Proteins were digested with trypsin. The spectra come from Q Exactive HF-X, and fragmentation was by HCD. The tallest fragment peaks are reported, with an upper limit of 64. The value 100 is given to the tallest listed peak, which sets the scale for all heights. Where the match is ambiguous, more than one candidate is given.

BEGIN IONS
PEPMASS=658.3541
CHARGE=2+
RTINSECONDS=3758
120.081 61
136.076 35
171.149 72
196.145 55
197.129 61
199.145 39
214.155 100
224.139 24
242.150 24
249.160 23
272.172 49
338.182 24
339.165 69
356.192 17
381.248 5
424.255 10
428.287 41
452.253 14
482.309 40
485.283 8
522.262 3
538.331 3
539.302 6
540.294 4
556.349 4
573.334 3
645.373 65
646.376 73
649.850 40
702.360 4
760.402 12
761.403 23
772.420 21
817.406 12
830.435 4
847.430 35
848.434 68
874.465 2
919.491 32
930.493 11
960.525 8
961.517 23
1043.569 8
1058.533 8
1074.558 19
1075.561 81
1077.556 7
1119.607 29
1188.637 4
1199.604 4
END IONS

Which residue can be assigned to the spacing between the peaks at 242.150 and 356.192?
Delta = 114.042; match: asparagine (N) (residue mass 114.043).

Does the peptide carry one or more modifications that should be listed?
Nope.

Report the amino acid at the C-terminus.
R, arginine.

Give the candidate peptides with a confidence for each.
QINLSDYPIPR
Conf.: near certain
Other candidates: -

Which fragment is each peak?
136.076 -> Y immonium, 214.155 -> a(2), 224.139 -> b(2)-H2O, 242.150 -> b(2), 272.172 -> y(2), 338.182 -> b(3)-H2O, 339.165 -> b(3)-NH3, 356.192 -> b(3), 452.253 -> b(4)-NH3, 482.309 -> y(4), 645.373 -> y(5), 760.402 -> y(6), 847.430 -> y(7), 960.525 -> y(8), 1074.558 -> y(9)

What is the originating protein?
Transcription factor 20 (Tcf20, Q9EPQ8), residues 862 to 872.

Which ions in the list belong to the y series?
y2, y4, y5, y6, y7, y8 and y9.